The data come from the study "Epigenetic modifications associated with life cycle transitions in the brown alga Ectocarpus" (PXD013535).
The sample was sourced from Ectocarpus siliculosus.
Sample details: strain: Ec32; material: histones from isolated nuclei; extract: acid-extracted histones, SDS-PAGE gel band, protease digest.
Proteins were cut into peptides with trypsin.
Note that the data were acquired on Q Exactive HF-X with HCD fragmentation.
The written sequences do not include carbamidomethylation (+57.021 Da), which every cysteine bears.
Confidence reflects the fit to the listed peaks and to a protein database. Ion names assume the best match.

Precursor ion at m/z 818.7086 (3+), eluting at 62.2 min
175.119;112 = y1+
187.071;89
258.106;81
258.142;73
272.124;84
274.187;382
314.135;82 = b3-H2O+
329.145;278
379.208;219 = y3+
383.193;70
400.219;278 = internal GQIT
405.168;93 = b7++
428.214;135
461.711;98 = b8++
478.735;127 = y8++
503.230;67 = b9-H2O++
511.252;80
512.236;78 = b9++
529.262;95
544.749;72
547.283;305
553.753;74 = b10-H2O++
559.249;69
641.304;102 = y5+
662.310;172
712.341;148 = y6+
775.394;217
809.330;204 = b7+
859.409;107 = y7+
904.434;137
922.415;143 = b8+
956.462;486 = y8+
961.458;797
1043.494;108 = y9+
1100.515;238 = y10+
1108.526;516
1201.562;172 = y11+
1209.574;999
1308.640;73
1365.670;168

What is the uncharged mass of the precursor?
2453.104 Da [(m/z − 1.00728) × 3].

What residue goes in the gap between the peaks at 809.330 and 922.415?
With a residue mass of 113.084, leucine or isoleucine (L/I) matches the gap of 113.085.

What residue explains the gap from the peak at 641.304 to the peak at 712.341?
Between the peaks lies a gap of 71.037, matching alanine (A), for which the residue mass is 71.037.

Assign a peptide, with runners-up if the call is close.
GHHEYGQITTETGSPFAFDGFR
Conf.: high, 99%

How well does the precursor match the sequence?
Calc. m/z 818.7085, error +0.1 ppm.

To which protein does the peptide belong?
Uncharacterized protein (Esi_0176_0024, D8LGR0), residues 15 to 36.

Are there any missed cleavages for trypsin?
None present.